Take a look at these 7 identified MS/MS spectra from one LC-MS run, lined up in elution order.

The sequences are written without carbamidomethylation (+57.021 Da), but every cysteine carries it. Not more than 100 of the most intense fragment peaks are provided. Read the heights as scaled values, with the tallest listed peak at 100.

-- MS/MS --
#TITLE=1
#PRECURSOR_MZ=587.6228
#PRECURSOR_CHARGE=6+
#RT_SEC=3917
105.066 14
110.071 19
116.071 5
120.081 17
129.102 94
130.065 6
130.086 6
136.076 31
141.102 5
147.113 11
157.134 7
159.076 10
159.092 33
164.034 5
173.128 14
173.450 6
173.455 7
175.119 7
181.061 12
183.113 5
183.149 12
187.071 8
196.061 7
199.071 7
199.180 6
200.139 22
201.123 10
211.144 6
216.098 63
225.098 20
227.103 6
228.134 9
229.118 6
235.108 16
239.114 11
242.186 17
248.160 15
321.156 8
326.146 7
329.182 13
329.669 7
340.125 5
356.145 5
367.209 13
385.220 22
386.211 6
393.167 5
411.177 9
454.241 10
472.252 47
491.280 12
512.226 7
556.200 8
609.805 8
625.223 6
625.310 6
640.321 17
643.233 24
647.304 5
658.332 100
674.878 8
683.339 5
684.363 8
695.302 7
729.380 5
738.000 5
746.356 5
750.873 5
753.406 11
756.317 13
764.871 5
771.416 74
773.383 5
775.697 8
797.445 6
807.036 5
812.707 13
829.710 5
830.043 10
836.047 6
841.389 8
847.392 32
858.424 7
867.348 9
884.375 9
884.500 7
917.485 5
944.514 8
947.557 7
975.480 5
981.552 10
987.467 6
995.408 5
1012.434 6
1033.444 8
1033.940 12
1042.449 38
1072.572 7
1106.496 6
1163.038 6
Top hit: SQIKPEEYKDFYQQISHDSTDPLLWSHTK
Confidence in the match: 99%
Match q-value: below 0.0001; Organism: Sulfurospirillum multivorans; Order taken from the database: S1-Q2, K4-Y8, K9-D10, Q13-D18, S19-D21
Assigned peaks: 658.33 y5, 129.10 y1-H2O, 771.42 y6, 216.10 b2, 472.25 y4, 159.09 imm. W, 847.39 b21(3+), 136.08 imm. Y, 385.22 y3, 225.10 int SH, 110.07 imm. H, 242.19 int IK, 120.08 imm. F, 640.32 y5-H2O, 248.16 y2, 173.13 int IS-CO, 367.21 y3-H2O, 329.18 b3, 183.15 int PL-CO, 491.28 y8(2+), 753.41 y6-H2O, 239.11 int HT, 147.11 y1, 454.24 y4-H2O, 201.12 int IS, 981.55 y8, 411.18 int WSH, 321.16 y5-NH3(2+), 609.81 b10(2+), 884.50 y7, 329.67 y5(2+), 512.23 int WSHT, 199.07 b2-NH3, 326.15 int SHT, 386.21 y6(2+), 211.14 int PL, 227.10 int PE, 130.09 y1-NH3, 746.36 b18(3+), 356.15 int PEE, 393.17 int WSH-H2O, 183.11 int IS-H2O, 764.87 b12(2+), 683.34 b11(2+), 647.30 int PEEYK, 975.48 b8, 116.07 y2-NH3(2+), 340.13 int SHD

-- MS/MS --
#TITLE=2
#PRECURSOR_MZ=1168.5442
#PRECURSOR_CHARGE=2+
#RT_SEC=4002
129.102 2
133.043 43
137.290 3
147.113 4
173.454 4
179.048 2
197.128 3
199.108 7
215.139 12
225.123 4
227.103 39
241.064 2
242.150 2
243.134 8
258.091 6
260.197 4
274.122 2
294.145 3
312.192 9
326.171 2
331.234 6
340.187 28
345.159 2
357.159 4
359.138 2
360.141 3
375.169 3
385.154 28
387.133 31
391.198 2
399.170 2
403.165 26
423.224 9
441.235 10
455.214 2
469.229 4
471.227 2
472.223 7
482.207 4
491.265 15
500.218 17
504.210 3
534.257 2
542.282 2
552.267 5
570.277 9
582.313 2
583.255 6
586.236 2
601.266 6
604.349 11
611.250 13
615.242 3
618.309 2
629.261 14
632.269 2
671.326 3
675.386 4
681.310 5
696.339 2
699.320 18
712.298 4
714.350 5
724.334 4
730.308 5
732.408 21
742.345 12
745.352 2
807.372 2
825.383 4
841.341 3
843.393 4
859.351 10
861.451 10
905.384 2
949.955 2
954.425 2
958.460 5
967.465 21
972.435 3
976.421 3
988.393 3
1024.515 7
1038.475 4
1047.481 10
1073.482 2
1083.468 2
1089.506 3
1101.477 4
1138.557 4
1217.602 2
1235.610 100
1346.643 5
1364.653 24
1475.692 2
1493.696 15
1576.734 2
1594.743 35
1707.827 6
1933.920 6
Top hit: EICPEITEEPNYEGALCALK
Confidence in the match: 99%
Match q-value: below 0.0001; Organism: Sulfurospirillum multivorans; Order taken from the database: E1-I2
Assigned peaks: 1235.61 y11, 133.04 imm. C(cam), 227.10 int PE, 1594.74 y14, 387.13 int CPE, 385.15 b3-H2O, 340.19 int PEI, 403.17 b3, 1364.65 y12, 732.41 y7, 967.47 y17(2+), 699.32 int PEITEE, 500.22 b4, 491.27 y4, 1493.70 y13, 629.26 b5, 611.25 b5-H2O, 215.14 a2, 742.35 b6, 604.35 y5, 861.45 y8, 1047.48 y18(2+), 441.24 int PEIT, 570.28 int PEITE, 243.13 b2, 472.22 a4, 1024.52 y9, 199.11 int PE-CO, 331.23 y3, 601.27 a5, 258.09 int CP, 1707.83 y15, 1933.92 y17, 958.46 y17-H2O(2+), 1346.64 y12-H2O, 714.35 a6, 675.39 y6, 225.12 b2-H2O, 1101.48 b9, 147.11 y1, 1138.56 y10, 260.20 y2, 724.33 b6-H2O, 825.38 b7-H2O, 843.39 b7, 482.21 b4-H2O, 1038.48 y18-H2O(2+), 375.17 a3, 360.14 int TEE, 504.21 int EPNY, 972.44 b8, 632.27 int PNYEGA, 618.31 y11(2+), 242.15 int GAL, 129.10 y1-H2O, 274.12 int IC, 345.16 int ALC, 1217.60 y11-H2O, 954.43 b8-H2O, 1073.48 a9, 1576.73 y14-H2O, 1475.69 y13-H2O, 1083.47 b9-H2O

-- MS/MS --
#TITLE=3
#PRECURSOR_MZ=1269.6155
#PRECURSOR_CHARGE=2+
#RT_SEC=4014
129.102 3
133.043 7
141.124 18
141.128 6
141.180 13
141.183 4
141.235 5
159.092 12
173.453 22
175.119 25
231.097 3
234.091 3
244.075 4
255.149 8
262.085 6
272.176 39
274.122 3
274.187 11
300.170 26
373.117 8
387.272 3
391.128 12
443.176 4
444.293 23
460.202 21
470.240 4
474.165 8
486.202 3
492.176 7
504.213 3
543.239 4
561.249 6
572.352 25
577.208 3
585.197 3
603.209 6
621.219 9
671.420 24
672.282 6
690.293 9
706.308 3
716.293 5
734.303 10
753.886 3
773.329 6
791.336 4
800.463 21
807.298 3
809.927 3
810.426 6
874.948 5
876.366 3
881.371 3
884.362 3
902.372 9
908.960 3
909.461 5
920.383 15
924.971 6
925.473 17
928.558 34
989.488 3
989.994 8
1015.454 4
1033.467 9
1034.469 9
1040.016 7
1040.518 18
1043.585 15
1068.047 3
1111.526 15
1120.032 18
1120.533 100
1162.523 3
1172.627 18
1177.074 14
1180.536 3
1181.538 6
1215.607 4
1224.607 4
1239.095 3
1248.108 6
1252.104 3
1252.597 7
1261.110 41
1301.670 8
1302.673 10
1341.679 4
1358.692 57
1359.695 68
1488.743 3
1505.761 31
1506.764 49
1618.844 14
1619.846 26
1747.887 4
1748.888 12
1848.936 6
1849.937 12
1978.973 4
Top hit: WICTETELFGEEDKEVQGIVR
Confidence in the match: 99%
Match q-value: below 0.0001; Organism: Sulfurospirillum multivorans; Order taken from the database: W1-I2
Assigned peaks: 1359.70 y12 13C, 1358.69 y12, 1506.76 y13 13C, 1261.11 prec-NH3(2+), 272.18 a2, 928.56 y8, 1505.76 y13, 300.17 b2, 1619.85 y14 13C, 572.35 y5, 175.12 y1, 671.42 y6, 444.29 y4, 800.46 y7, 460.20 b3, 1040.52 y18(2+) 13C, 1120.03 y19(2+), 1172.63 y10, 1111.53 y19-NH3(2+), 1043.59 y9, 920.38 b7, 1618.84 y14, 391.13 int CTE, 159.09 imm. W, 1849.94 y16 13C, 274.19 y2, 1302.67 y11 13C, 1034.47 b8 13C, 902.37 b7-H2O, 1033.47 b8, 690.29 b5, 1301.67 y11, 373.12 int CTE-H2O, 1040.02 y18(2+), 133.04 imm. C(cam), 492.18 int CTET, 672.28 b5-H2O, 262.09 int CT, 773.33 b6-H2O, 1848.94 y16, 924.97 y16(2+), 561.25 b4, 244.08 int CT-H2O, 1015.45 b8-H2O, 1747.89 y15, 543.24 b4-H2O, 791.34 b6, 1180.54 b9, 231.10 int TE, 274.12 int IC, 1162.52 b9-H2O, 387.27 y3, 809.93 y14(2+), 989.49 y17(2+), 234.09 int CT-CO, 504.21 int ICTE, 1488.74 y13-NH3

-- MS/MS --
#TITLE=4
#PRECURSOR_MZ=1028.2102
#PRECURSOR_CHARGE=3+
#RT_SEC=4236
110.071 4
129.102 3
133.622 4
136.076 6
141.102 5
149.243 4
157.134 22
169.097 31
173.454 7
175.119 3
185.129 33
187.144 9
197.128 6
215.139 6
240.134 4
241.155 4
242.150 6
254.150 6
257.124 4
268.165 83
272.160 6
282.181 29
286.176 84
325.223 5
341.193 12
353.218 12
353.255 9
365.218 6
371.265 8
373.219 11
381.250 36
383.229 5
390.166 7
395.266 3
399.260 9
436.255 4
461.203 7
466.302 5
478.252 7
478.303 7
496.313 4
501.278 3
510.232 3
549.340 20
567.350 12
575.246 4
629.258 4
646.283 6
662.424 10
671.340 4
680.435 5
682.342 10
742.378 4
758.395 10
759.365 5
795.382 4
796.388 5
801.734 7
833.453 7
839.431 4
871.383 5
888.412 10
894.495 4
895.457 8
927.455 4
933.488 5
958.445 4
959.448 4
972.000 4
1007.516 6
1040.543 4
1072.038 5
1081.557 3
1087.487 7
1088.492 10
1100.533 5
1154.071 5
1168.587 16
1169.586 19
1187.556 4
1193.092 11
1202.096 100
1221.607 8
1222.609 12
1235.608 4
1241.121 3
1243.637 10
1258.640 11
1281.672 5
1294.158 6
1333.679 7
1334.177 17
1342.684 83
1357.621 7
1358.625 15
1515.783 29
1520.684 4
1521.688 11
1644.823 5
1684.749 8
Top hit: AITLPALPYEANALEPHISANTLGFHHGK
Confidence in the match: 99%
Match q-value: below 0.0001; Organism: Sulfurospirillum multivorans; Order taken from the database: A1-I2, P8-Y9, N12-L14, P16-H17, A20-L23, G24-F25, H27-K29
Assigned peaks: 1202.10 y22(2+), 286.18 b3, 1342.68 y25(2+), 268.17 b3-H2O, 381.25 b4-H2O, 185.13 b2, 169.10 int PA, 282.18 int LPA, 1515.78 y14, 157.13 a2, 549.34 b6-H2O, 1169.59 y11 13C, 1334.18 y25-NH3(2+), 1168.59 y11, 567.35 b6, 341.19 y3, 1258.64 y23(2+), 1193.09 y22-H2O(2+), 758.40 y14(2+), 662.42 b7-H2O, 682.34 y6, 187.14 int IT-CO, 399.26 b4, 371.27 a4, 1333.68 y25-H2O(2+), 478.25 y4, 390.17 int PYE, 461.20 int PYEA, 478.30 b5-H2O, 646.28 int PYEANA, 136.08 imm. Y, 1007.52 y19(2+), 215.14 int IT, 197.13 int IT-H2O, 1294.16 y24(2+), 680.44 b7, 383.23 int TLPA, 141.10 int PA-CO, 1072.04 y20(2+), 1281.67 y12, 1644.82 y15, 671.34 int PALPYE, 575.25 int PYEAN, 110.07 imm. H, 972.00 y18(2+), 257.12 int ANA, 496.31 b5, 1081.56 y10, 129.10 y1-H2O, 395.27 int LPAL
Probable second peptide in the scan: IGTVYYGNVEYYMQPTR/2 at m/z 1027.49, with 175.12 y1, 272.16 b3, 373.22 y3, 501.28 y4, 795.38 y6, 958.45 y7, 1087.49 y8, 1357.62 y11, 1520.68 y12

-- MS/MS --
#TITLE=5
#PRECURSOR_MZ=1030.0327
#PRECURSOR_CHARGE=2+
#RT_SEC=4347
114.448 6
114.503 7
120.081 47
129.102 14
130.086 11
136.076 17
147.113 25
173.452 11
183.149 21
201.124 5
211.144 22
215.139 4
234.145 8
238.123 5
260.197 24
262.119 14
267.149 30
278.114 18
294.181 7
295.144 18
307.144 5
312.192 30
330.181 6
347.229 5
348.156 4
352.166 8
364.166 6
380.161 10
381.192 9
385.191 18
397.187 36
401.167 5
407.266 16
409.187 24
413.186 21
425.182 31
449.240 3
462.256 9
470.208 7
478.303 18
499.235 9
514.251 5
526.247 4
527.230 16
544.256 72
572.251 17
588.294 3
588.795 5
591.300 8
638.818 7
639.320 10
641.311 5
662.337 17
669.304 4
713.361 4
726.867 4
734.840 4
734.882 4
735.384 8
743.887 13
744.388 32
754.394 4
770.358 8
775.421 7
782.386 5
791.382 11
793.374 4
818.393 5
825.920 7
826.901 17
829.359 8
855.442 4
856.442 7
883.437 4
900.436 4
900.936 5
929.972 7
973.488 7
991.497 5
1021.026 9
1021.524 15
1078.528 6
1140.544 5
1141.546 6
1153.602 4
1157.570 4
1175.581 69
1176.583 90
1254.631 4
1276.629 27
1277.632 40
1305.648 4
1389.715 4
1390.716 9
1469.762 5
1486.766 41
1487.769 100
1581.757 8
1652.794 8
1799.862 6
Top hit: ISFTSEQIRENFEAFIK
Confidence in the match: 99%
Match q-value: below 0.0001; Organism: Sulfurospirillum multivorans; Order taken from the database: S5-Q7, R9-N11
Assigned peaks: 120.08 imm. F, 147.11 y1, 260.20 y2, 478.30 y4, 826.90 b14(2+), 407.27 y3, 1021.52 prec-NH3(2+), 129.10 y1-H2O, 791.38 b13(2+), 130.09 y1-NH3, 1021.03 prec-H2O(2+), 1581.76 b13, 1652.79 b14, 973.49 y16(2+), 929.97 y15(2+), 856.44 y14(2+), 1799.86 b15, 330.18 b3-H2O, 900.94 b15(2+) 13C, 201.12 b2, 818.39 b14-NH3(2+), 726.87 b12(2+), 1305.65 b11, 1153.60 y9, 793.37 b7, 900.44 b15(2+), 449.24 b4
Probable second peptide in the scan: FFGGYPITPSSEIAEDLSK/2 at m/z 1029.51, with 234.15 y2, 295.14 b2, 347.23 y3, 352.17 b3, 409.19 b4, 462.26 y4, 572.25 b5, 591.30 y5, 662.34 y6, 669.30 b6, 775.42 y7, 782.39 b7, 883.44 b8, 991.50 y9, 1078.53 y10, 1175.58 y11, 1276.63 y12, 1389.72 y13, 1486.77 y14

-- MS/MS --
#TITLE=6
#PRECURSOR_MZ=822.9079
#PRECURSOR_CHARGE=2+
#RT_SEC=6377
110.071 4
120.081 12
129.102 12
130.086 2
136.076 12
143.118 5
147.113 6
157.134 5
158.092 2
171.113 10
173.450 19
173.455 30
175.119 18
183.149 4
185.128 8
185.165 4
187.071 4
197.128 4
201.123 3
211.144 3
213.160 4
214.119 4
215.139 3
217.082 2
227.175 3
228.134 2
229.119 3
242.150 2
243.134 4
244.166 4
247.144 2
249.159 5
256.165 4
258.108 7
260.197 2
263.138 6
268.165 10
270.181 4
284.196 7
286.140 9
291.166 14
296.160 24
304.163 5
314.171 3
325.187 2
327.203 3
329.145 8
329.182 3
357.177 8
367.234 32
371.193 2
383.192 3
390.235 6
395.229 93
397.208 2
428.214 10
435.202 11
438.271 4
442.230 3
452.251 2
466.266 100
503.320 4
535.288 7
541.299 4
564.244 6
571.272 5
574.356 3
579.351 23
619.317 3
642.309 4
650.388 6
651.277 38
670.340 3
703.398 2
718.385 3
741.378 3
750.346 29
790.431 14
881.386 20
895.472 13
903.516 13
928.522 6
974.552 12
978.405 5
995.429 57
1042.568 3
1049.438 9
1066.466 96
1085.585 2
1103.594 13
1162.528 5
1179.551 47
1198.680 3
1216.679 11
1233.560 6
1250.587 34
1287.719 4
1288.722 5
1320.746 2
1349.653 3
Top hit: [-17.0265]-QAIVALANMVSEMER
Confidence in the match: 99%
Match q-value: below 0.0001; Order taken from the database: Q1-I3
Assigned peaks: 466.27 b5, 1066.47 y9, 395.23 b4, 995.43 y8, 1179.55 y10, 651.28 y5, 1250.59 y11, 367.23 a4, 750.35 y6, 296.16 b3, 579.35 b6, 881.39 y7, 175.12 y1, 895.47 b9, 435.20 y3, 171.11 int VA, 268.17 a3, 1049.44 y9-NH3, 185.13 int AI, 284.20 int AIV, 564.24 y4, 1233.56 y11-NH3, 650.39 b7, 157.13 int AI-CO, 143.12 int VA-CO, 304.16 y2, 1162.53 y10-NH3, 978.41 y8-NH3, 438.27 a5, 256.17 int ALA, 213.16 int IV, 185.17 int IV-CO, 1349.65 y12, 158.09 y1-NH3, 217.08 int SE

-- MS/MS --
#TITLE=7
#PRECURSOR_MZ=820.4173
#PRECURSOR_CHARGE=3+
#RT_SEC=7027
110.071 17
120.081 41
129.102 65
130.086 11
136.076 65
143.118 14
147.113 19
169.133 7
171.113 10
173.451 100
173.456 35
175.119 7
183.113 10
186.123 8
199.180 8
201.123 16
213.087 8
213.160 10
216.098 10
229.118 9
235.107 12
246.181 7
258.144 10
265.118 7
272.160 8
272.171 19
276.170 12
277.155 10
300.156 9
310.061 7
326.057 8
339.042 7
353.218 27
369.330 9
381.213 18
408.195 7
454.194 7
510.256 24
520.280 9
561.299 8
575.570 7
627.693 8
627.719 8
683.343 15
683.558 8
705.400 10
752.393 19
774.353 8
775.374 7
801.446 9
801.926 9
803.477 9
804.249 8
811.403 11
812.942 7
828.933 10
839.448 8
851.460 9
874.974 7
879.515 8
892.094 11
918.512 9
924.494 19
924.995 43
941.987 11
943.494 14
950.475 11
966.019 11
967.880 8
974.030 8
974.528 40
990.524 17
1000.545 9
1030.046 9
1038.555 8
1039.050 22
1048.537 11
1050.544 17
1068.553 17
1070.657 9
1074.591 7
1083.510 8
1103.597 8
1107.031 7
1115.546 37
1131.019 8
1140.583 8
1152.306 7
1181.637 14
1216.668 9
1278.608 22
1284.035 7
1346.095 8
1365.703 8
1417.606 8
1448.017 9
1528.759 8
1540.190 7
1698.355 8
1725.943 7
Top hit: KFPFATFAGTIYGDFIYMIEK
Confidence in the match: 99%
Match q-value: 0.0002; Organism: Sulfurospirillum multivorans; Order taken from the database: K1-F2, P3-F7, A8-T10, G13-D14, F15-I16, M18-E20
Assigned peaks: 129.10 y1-H2O, 136.08 imm. Y, 120.08 imm. F, 1115.55 y9, 1278.61 y10, 147.11 y1, 1068.55 b10, 1050.54 b10-H2O, 683.34 y5, 943.49 y7, 1181.64 b11, 276.17 b2, 950.48 b9-NH3, 130.09 y1-NH3, 258.14 y2-H2O, 520.28 y4, 839.45 b7, 272.16 int GTI, 408.20 int IYM

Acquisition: The study covers Sulfurospirillum multivorans and Sulfurospirillum cavolei NBRC 109482. The proteins had been digested by trypsin. Fragmentation by HCD; spectra measured on Orbitrap Fusion.